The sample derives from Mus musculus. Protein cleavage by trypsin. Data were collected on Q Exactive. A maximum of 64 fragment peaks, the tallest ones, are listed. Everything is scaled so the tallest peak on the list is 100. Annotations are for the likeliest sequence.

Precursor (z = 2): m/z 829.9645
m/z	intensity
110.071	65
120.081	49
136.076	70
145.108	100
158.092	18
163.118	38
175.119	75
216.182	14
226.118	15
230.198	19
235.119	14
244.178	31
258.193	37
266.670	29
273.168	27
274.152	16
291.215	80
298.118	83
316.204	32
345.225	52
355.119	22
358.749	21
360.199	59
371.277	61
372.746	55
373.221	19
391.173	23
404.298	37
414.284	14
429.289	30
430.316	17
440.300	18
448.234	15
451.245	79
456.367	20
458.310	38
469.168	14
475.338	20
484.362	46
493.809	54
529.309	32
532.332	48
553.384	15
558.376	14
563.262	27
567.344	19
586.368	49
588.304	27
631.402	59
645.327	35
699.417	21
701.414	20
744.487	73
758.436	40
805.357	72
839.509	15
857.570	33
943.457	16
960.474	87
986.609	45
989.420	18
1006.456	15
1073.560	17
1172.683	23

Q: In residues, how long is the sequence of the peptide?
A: Residues: 14.

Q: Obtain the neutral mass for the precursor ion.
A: By the relation M = (m/z − 1.00728) × 2, M is 1657.914 Da.

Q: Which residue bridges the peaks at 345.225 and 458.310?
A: Taking the difference yields 113.085, in agreement with leucine or isoleucine (L/I), residue mass 113.084.

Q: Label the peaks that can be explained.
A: 175.12: y1+; 360.20: y3+; 588.30: y5+; 960.47: y9+; 1073.56: y10+; 244.18: b1+; 345.23: b2+; 458.31: b3+; 586.37: b4+; 158.09: y1-NH3+; 943.46: y9-NH3+; 440.30: b3-H2O+; 216.18: a1+; 430.32: a3+; 558.38: a4+; 145.11: tag ion

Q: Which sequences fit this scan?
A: (+144.10)-VTLQIPTSSLDANR
Confidence: very strong, 99%

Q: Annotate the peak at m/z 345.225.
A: m/z 345.225 is labelled b2+, which refers to the first 2 residues (VT), charge 1+.

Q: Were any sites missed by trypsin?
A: No missed sites.